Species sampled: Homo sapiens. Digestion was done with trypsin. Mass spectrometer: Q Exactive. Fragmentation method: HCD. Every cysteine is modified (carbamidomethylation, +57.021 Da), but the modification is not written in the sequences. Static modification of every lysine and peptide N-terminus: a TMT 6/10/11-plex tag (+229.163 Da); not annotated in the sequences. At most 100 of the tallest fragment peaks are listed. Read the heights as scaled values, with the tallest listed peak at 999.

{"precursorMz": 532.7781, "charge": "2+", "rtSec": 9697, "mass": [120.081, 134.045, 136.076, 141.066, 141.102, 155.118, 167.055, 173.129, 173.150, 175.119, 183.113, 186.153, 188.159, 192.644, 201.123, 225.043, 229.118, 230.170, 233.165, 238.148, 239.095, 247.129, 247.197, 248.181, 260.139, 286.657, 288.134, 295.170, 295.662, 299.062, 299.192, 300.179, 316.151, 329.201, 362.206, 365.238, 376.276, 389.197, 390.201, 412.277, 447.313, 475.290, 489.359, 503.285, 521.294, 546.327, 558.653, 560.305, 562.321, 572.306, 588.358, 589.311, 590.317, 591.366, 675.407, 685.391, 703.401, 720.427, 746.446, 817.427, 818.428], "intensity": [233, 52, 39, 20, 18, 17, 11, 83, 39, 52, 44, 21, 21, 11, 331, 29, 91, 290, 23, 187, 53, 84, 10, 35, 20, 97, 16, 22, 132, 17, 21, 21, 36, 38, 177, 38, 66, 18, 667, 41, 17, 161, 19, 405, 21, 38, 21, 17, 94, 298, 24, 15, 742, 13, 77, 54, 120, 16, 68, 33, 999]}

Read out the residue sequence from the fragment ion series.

The neutral mass is 1063.542 Da for the 2+ precursor at m/z 532.7781.

b ions, from the N-terminus, starting at a proton (1.007):
b1 390.201: +389.194 = C(+57.02) with the terminal +229.16
b2 503.285: +113.084 = L/I
b3 590.317: +87.032 = S
b4 703.401: +113.084 = L/I
b5 818.428: +115.027 = D
Step from the final b ion to the whole peptide (MH+ - H2O): 228.11 = possibly D + L/I, or E + V, or M + P

That gives CLSLD[gap 228.11]; these steps do not settle the rest. Mass does not tell L from I, so L stands for either.

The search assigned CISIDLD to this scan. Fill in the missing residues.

- LD: calculated 228.111, observed 228.11
Peptide mass: 1063.542 Da (calculated).

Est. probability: 98%
Ions assigned:
b5: 818.428
b3: 590.317
b1: 390.201
b2: 503.285
IS internal: 201.123
b3-H2O: 572.306
cleaved tag: 230.170
a1: 362.206
a2: 475.290
b4: 703.401
a3: 562.321
y2-H2O: 229.118
y2: 247.129
IS-CO internal: 173.129
a4: 675.407
b4-H2O: 685.391
y1: 134.045
IS-H2O internal: 183.113
SID internal: 316.151